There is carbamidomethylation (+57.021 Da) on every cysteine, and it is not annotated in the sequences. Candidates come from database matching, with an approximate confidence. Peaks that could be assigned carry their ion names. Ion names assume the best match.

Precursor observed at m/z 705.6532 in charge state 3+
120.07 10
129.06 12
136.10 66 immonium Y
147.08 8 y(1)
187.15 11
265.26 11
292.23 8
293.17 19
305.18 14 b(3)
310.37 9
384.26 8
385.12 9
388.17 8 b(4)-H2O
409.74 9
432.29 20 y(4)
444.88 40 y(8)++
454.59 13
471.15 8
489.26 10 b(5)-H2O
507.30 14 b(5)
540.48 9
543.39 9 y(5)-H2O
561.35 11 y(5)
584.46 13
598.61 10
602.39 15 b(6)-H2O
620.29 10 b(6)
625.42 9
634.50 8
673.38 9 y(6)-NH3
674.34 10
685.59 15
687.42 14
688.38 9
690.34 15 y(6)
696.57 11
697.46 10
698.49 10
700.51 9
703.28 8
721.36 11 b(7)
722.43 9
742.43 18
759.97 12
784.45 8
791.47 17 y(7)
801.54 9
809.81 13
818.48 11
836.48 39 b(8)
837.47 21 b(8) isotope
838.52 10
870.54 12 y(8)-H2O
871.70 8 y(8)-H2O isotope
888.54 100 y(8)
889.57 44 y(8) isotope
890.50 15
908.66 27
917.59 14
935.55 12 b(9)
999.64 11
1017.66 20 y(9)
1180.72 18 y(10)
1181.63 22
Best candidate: CGSTTITDVYEPTEEGLDK
Confidence in the match: secure, 99%
Formula: C88H139N21O37S | Precursor mass error: +0.8 ppm | Intensity explained: 55% | Bonds covered: 13 of 18 | From protein: Alba 1 (TGME49_221380, S8GTT2) | Precursor neutral mass: 2113.938 Da

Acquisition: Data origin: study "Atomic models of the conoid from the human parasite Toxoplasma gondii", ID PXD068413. The sample under study is from Toxoplasma gondii. Digested with trypsin. Spectrometer: Orbitrap Eclipse. Fragments were measured at unit resolution, so match them within 0.5 m/z.